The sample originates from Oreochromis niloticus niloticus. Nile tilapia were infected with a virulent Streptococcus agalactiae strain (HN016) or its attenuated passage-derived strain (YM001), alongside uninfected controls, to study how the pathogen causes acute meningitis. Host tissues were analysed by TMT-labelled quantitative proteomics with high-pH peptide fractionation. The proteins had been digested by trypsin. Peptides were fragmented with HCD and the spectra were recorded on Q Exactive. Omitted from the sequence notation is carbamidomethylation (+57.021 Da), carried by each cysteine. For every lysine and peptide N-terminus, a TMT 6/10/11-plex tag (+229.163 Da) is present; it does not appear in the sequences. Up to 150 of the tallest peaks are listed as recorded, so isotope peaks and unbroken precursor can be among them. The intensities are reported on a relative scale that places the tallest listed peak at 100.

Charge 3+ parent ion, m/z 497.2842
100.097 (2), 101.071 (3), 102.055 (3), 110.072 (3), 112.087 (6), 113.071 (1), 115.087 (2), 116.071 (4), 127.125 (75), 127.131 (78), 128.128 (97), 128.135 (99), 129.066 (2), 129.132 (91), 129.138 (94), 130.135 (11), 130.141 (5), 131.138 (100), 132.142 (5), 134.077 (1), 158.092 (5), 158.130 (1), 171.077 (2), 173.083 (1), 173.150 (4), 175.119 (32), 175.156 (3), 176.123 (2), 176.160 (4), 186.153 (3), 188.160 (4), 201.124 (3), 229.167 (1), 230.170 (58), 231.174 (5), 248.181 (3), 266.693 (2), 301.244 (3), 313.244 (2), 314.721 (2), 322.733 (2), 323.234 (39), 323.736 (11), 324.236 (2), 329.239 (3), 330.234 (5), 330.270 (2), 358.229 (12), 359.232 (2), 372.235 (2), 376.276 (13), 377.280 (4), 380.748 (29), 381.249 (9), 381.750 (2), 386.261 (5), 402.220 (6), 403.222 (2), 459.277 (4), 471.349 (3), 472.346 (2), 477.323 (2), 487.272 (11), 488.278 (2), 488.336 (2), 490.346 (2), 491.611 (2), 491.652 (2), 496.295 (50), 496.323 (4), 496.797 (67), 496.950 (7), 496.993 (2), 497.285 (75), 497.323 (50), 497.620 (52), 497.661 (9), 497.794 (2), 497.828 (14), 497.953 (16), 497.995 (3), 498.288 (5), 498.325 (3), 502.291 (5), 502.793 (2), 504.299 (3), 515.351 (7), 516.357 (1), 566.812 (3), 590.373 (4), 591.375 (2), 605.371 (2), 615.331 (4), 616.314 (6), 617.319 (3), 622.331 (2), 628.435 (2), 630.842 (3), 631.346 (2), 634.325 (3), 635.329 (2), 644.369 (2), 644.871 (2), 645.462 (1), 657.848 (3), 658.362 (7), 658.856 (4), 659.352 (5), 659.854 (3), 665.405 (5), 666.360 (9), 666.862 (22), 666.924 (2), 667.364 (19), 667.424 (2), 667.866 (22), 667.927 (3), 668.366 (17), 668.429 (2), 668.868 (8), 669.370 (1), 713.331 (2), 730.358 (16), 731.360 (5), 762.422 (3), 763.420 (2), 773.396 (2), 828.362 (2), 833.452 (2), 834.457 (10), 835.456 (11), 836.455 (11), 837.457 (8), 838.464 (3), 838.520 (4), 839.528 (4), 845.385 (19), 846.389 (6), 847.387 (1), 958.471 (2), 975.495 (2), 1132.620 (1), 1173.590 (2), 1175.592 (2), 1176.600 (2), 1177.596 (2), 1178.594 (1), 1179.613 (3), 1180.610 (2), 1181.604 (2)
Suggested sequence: QEQDDLKR
Confidence: 98%
Formula: C57[13C]8H110N16[15N]2O21 | Calculated monoisotopic mass: 1488.8302 Da | Precursor mass error: +0.4 ppm | Matched intensity: 66% | Bond coverage: 7 of 7 | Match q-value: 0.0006 | Protein match: Calreticulin (calr3b, A0A669EL89) | Protein positions: 369-376 | Protein's organism: Oreochromis niloticus | Residues whose order the peaks leave open: none
What each peak is: 101.071 immonium Q, 102.055 immonium E, 112.087 immonium R-NH3, 127.125 tag reporter, 127.131 tag reporter, 128.128 tag reporter, 128.135 tag reporter, 129.132 tag reporter, 129.138 tag reporter, 130.135 tag reporter, 130.141 tag reporter, 131.138 tag reporter, 132.142 tag reporter 13C, 158.092 y1-NH3, 175.119 y1, 176.123 y1 13C, 230.170 cleaved tag, 231.174 cleaved tag 13C, 266.693 y2++, 314.721 y3-NH3++, 323.234 y3++, 323.736 y3++ 13C, 324.236 y3++ 13C2, 330.234 a1, 358.229 b1, 359.232 b1 13C, 372.235 y4-NH3++, 380.748 y4++, 381.249 y4++ 13C, 381.750 y4++ 13C2, 459.277 a2, 471.349 int. LK, 487.272 b2, 488.278 b2 13C, 491.611 parent-NH3+++, 497.285 parent+++, 497.620 parent+++ 13C, 502.291 y6++, 502.793 y6++ 13C, 515.351 y2-NH3, 516.357 y2-NH3 13C, 566.812 y7++, 615.331 b3, 628.435 y3-NH3, 645.462 y3, 658.362 b7++, 713.331 b4-NH3, 730.358 b4, 731.360 b4 13C, 828.362 b5-NH3, 845.385 b5, 846.389 b5 13C, 847.387 b5 13C2, 958.471 b6, 1132.620 y7